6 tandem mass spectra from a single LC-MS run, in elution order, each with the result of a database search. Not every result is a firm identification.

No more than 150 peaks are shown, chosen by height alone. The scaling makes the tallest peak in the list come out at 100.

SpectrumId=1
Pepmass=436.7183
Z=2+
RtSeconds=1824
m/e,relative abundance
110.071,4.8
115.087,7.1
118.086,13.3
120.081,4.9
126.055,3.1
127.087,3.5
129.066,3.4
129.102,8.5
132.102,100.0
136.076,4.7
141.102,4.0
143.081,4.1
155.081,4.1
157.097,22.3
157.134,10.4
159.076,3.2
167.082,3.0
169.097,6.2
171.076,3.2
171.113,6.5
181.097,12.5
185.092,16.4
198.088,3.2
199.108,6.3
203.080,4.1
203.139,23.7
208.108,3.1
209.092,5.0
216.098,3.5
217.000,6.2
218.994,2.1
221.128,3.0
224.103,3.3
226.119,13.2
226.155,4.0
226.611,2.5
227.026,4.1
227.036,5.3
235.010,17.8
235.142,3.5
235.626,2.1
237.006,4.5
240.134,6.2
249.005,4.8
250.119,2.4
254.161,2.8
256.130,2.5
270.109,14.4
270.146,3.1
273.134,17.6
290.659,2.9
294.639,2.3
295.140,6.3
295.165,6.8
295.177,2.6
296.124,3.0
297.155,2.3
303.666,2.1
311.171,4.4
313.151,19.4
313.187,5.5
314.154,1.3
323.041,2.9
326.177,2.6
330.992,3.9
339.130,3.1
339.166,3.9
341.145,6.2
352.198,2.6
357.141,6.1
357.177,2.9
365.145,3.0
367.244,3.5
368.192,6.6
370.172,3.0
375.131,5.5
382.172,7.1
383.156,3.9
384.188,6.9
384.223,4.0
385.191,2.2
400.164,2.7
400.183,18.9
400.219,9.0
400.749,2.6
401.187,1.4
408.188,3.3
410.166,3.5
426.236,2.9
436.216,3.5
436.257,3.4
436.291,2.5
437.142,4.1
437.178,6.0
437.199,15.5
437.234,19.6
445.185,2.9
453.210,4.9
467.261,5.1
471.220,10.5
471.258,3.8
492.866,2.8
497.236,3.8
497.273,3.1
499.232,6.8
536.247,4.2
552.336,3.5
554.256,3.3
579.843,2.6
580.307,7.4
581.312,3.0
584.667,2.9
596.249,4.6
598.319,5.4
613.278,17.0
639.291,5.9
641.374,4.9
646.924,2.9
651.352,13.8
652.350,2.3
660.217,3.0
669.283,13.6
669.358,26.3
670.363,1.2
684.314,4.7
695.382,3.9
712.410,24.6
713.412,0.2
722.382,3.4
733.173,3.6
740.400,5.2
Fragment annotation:
118.086 → y1
169.097 → b2
240.134 → b3
311.171 → b4
368.192 → b5
499.232 → b6
613.278 → b7
684.314 → b8
171.113 → y2-H2O
357.177 → y4-NH3
596.249 → b7-NH3
141.102 → a2
Top candidate: APAAGMNAAV
Assignment confidence: 90%

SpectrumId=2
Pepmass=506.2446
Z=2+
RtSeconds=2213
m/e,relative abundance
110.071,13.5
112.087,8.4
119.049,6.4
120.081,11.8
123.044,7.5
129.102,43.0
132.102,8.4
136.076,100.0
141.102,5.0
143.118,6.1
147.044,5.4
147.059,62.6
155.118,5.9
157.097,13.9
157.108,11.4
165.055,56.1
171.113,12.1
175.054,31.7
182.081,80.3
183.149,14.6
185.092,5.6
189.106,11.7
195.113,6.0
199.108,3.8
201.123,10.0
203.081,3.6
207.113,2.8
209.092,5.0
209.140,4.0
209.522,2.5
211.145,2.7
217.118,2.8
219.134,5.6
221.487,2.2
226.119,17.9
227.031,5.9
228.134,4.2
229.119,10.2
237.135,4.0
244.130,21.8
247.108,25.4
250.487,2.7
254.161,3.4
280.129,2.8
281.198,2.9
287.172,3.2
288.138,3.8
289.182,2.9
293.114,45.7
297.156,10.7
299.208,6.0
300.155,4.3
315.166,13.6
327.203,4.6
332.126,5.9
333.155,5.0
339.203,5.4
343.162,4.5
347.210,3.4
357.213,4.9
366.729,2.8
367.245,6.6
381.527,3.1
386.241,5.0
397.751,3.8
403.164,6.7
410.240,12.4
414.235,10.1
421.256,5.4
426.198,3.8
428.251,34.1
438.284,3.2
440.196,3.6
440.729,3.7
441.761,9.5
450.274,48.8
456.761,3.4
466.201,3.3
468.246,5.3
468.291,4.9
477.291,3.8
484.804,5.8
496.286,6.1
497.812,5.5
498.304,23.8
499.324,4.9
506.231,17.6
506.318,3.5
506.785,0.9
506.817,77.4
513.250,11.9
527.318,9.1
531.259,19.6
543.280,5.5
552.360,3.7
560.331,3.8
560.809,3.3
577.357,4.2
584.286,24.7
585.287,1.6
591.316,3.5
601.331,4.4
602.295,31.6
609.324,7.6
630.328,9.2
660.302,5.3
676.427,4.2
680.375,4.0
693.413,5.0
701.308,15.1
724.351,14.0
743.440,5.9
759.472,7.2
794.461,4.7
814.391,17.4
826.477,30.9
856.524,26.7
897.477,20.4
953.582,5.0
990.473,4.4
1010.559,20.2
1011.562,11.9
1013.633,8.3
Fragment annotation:
182.081 → y1
609.324 → y5
724.351 → y6
175.054 → b2
288.138 → b3
403.164 → b4
531.259 → b5
602.295 → b6
293.114 → y2-H2O
591.316 → y5-H2O
513.250 → b5-H2O
584.286 → b6-H2O
147.059 → a2
299.208 → internal-KAV
300.155 → internal-AVE
315.166 → internal-DKA
332.126 → internal-CLD
357.213 → internal-LDK
414.235 → internal-DKAV
428.251 → internal-LDKA
136.076 → immonium Y
585.287 → b6-H2O isotope
Top candidate: ACLDKAVEY
Assignment confidence: 95%

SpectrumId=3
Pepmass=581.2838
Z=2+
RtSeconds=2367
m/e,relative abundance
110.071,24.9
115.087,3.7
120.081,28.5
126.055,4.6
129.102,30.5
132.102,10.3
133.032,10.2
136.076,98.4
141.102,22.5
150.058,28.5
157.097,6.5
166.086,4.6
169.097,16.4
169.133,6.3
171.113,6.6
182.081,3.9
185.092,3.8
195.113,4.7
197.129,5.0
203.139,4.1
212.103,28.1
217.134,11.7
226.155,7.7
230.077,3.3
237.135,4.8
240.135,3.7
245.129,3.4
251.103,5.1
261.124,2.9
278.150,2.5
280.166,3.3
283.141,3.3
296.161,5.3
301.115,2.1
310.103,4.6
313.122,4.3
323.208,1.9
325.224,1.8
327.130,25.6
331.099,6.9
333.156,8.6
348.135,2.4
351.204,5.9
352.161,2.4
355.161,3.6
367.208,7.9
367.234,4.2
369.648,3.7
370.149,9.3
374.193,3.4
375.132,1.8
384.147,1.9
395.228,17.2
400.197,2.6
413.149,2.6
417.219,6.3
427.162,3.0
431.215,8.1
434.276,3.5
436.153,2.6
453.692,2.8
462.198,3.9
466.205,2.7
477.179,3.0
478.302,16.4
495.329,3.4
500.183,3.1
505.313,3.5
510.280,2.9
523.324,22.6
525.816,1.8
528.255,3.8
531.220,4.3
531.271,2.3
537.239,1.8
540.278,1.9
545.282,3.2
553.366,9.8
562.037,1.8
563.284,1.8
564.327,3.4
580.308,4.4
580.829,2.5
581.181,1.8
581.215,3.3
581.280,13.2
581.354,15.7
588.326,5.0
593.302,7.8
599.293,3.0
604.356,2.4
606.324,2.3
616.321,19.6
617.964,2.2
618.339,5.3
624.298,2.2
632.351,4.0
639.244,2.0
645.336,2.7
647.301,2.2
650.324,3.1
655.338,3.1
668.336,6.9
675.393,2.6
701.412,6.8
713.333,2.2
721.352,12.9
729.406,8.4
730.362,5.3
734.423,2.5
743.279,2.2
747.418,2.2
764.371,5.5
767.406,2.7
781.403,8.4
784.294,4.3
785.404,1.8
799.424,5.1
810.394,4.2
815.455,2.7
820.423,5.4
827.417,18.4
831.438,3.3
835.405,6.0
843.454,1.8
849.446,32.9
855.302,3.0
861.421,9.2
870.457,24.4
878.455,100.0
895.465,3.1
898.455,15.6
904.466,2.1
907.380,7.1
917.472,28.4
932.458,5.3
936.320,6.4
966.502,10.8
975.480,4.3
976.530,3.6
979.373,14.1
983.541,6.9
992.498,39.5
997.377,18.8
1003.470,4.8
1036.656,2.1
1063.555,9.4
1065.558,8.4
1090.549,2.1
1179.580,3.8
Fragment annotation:
150.058 → y1
313.122 → y2
639.244 → y5
226.155 → b2
323.208 → b3
523.324 → b5
734.423 → b7
849.446 → b8
505.313 → b5-H2O
831.438 → b8-H2O
495.329 → a5
581.280 → p^2+
136.076 → immonium Y
Top candidate: KPPTVPNDYM
Assignment confidence: 80%
Likely also present: APNPYRQAIM (2+), giving b2 169.097, b3 283.141, y5 618.339, y6 781.403, b7 827.417, y7 878.455, b8 898.455, y8 992.498

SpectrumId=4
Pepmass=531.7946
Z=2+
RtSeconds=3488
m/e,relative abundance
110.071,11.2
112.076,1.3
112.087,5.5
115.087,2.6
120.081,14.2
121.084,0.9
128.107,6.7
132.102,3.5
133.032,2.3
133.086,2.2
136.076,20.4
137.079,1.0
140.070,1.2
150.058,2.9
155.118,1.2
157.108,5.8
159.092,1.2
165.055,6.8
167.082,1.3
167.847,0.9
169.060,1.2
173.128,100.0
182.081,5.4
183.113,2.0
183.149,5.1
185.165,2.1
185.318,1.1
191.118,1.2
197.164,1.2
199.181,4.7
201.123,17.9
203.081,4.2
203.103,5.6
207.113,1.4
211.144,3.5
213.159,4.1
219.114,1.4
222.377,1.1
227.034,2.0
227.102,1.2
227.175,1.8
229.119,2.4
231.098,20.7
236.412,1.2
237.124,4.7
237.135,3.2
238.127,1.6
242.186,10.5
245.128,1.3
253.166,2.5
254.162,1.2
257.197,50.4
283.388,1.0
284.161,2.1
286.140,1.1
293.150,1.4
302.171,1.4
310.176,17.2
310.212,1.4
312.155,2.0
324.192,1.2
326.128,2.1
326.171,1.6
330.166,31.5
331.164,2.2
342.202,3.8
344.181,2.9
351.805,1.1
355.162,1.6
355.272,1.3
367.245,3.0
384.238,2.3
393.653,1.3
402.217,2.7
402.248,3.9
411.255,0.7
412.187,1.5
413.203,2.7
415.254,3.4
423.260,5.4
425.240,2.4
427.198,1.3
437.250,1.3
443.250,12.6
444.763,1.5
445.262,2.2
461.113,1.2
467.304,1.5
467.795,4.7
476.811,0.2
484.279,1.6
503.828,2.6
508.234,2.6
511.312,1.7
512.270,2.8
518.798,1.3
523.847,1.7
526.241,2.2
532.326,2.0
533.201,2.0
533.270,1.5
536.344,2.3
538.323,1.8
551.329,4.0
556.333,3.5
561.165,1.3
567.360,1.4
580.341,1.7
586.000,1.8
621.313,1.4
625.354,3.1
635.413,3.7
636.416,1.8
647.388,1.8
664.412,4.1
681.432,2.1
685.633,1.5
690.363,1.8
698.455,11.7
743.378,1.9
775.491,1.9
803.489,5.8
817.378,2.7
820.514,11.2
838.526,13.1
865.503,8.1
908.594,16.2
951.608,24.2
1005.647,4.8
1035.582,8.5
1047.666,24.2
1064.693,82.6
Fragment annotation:
182.081 → y1
310.176 → y2
664.412 → y5
312.155 → b3
512.270 → b5
625.354 → b6
293.150 → y2-NH3
324.192 → y5-NH3^2+
284.161 → a3
484.279 → a5
136.076 → immonium Y
137.079 → immonium Y isotope
Top candidate: DPVSIIQKY
Assignment confidence: 85%

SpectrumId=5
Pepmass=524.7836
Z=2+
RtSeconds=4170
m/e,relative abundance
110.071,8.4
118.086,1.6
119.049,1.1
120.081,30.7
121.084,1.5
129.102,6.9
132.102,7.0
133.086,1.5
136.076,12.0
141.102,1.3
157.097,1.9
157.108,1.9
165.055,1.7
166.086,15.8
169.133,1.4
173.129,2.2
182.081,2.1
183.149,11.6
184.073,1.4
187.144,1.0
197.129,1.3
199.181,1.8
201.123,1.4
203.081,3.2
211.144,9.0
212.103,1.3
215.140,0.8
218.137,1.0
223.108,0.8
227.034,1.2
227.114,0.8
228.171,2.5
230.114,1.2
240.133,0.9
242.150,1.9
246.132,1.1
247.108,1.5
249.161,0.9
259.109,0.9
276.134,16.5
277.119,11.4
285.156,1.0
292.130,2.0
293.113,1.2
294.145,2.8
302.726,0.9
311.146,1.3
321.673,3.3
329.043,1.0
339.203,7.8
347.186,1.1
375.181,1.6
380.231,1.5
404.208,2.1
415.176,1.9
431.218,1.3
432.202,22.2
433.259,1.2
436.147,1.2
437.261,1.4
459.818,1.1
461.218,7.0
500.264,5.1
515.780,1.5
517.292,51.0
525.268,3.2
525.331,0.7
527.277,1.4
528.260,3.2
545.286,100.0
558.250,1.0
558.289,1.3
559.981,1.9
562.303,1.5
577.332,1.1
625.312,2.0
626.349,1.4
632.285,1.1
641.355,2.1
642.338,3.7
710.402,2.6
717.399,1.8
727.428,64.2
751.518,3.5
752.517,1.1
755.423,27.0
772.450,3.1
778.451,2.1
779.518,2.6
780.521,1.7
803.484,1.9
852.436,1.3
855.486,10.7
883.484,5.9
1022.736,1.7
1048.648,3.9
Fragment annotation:
166.086 → y1
294.145 → y2
375.181 → b3
432.202 → b4
545.286 → b5
642.338 → b6
321.673 → b6^2+
755.423 → b7
883.484 → b8
276.134 → y2-H2O
277.119 → y2-NH3
227.114 → b2-NH3
415.176 → b4-NH3
527.277 → b5-H2O
528.260 → b5-NH3
625.312 → b6-NH3
347.186 → a3
404.208 → a4
517.292 → a5
727.428 → a7
855.486 → a8
515.780 → p-H2O^2+
183.149 → internal-LP-CO
211.144 → internal-LP
242.150 → internal-LQ
339.203 → internal-PLQ
120.081 → immonium F
121.084 → immonium F isotope
Top candidate: RSMGLPLQF
Assignment confidence: 98%

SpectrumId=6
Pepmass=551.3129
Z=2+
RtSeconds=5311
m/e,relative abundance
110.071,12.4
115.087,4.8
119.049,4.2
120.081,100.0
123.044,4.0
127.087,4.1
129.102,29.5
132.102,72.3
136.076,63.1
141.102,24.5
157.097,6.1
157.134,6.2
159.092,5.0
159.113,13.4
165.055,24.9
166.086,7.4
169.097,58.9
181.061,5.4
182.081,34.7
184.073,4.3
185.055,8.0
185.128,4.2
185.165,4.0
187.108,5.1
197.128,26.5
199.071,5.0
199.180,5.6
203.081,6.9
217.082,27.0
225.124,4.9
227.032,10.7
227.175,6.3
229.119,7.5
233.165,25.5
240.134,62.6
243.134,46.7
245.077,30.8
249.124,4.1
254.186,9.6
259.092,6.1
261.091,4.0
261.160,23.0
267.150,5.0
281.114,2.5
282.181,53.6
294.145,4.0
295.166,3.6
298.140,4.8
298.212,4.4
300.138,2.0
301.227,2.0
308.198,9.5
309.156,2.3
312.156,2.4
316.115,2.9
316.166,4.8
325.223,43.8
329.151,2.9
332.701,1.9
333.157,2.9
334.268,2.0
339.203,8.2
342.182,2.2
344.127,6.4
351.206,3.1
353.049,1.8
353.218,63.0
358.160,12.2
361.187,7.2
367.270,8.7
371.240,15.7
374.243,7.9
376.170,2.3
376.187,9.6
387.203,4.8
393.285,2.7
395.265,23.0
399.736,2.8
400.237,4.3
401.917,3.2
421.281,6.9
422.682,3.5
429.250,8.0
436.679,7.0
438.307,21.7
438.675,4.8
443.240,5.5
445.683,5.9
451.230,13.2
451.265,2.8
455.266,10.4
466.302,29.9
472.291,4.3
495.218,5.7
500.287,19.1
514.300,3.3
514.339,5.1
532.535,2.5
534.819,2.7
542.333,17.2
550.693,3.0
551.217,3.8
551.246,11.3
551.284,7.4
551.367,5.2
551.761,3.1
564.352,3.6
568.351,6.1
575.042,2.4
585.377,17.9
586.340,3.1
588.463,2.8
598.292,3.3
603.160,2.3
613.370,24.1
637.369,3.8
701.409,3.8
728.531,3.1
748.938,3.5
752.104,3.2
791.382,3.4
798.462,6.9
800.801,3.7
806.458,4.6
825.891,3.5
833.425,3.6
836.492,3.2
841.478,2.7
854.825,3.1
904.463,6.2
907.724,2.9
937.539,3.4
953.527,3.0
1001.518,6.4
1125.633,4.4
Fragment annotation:
132.102 → y1
376.170 → y3
169.097 → b2
240.134 → b3
353.218 → b4
466.302 → b5
613.370 → b6
841.478 → b8
243.134 → y2-H2O
358.160 → y3-H2O
141.102 → a2
325.223 → a4
438.307 → a5
585.377 → a6
282.181 → internal-PAI
298.212 → internal-AII
374.243 → internal-IIF
376.187 → internal-FID
395.265 → internal-PAII
542.333 → internal-PAIIF
120.081 → immonium F
Top candidate: APAIIFIDEI
Assignment confidence: 45%
Other contenders: APAIIFIDEL (prob. 45%)
Mass alone cannot separate the I and L versions.

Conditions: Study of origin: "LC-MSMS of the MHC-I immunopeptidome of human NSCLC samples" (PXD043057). Species: Homo sapiens. Conditions of this sample: material: lung tumor tissue; clinical group: non-small cell lung carcinoma; extract: MHC class I immunoprecipitation (W6/32), eluted peptides. No protease was used to prepare these peptides. Note that the instrument was orbitrap.